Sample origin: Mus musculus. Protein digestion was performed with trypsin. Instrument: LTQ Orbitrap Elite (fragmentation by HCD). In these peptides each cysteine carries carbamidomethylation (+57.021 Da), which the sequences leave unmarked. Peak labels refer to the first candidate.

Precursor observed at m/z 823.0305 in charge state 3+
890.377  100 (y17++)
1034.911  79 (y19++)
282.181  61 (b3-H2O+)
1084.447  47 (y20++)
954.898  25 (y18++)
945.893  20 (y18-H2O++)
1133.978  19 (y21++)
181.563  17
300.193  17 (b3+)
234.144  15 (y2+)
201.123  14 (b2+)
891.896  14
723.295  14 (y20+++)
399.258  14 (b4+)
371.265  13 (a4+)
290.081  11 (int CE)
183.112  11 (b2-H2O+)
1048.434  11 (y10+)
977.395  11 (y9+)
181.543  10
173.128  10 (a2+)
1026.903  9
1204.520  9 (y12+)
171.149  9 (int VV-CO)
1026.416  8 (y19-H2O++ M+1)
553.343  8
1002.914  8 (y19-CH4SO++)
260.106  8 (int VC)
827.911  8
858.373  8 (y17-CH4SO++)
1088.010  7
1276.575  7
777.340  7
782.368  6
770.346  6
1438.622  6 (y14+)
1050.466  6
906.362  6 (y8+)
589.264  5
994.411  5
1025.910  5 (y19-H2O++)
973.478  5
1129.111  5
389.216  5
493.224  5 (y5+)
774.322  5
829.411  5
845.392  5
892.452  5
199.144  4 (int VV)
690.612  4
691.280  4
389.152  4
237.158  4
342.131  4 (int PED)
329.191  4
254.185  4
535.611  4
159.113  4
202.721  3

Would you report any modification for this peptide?
Yes, report oxidation on M17.

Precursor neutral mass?
2466.070 Da, i.e. (m/z − 1.00728) × 3.

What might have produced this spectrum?
VTVVCEPEDYAGVAAEM[+15.9949]HGSDSK - confident